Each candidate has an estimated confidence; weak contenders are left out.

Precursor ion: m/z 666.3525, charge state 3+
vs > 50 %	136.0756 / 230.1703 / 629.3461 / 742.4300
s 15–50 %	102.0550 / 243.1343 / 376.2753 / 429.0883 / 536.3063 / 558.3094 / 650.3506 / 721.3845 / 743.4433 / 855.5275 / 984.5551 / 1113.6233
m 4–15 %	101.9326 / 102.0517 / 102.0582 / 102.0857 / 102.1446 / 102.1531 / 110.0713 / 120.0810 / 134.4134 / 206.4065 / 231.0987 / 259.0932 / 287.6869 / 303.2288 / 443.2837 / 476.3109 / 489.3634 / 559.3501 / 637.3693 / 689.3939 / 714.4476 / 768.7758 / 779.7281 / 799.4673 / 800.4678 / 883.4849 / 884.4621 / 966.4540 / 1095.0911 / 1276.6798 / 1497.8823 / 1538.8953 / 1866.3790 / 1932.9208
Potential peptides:
* [TMT6plex]-NVDAILEEYANC[Carbamidomethyl]K[TMT6plex] - 0.99
PTMs: a TMT 6/10/11-plex tag on the N-terminus, carbamidomethylation on C12 and a TMT 6/10/11-plex tag on K13 | Molecular formula: C81[13C]8H143N19[15N]2O28S | Calculated monoisotopic mass: 1996.0341 Da | Explained intensity: 69% | Bonds covered: 11 of 12 | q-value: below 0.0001 | Source protein: Mortality factor 4-like protein 2 (Morf4l2, Q6QI89) | Observed mass: 1996.036 Da | Residues the ladder does not order: N1-V2
Annotation:
  102.0550 immonium E
  136.0756 immonium Y
  230.1703 cleaved tag
  231.0987 internal EE-CO
  243.1343 internal LE
  259.0932 internal EE
  376.2753 y1+
  443.2837 b2+
  536.3063 y2+
  558.3094 b3+
  629.3461 b4+
  650.3506 y3+
  721.3845 y4+
  742.4300 b5+
  855.5275 b6+
  884.4621 y5+
  984.5551 b7+
  1276.6798 b9+

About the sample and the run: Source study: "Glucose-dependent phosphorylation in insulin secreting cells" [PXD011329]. organism=Rattus norvegicus. Sample details: strain: INS-1E; material: cell lysate; medium: Krebs-Ringer bicarbonate HEPES buffer; multiplexed conditions: high glucose 16.7 mM and low glucose 2.5 mM at 5, 30 and 60 min. Digestion of the proteins employed trypsin. For these measurements the instrument was LTQ Orbitrap Elite.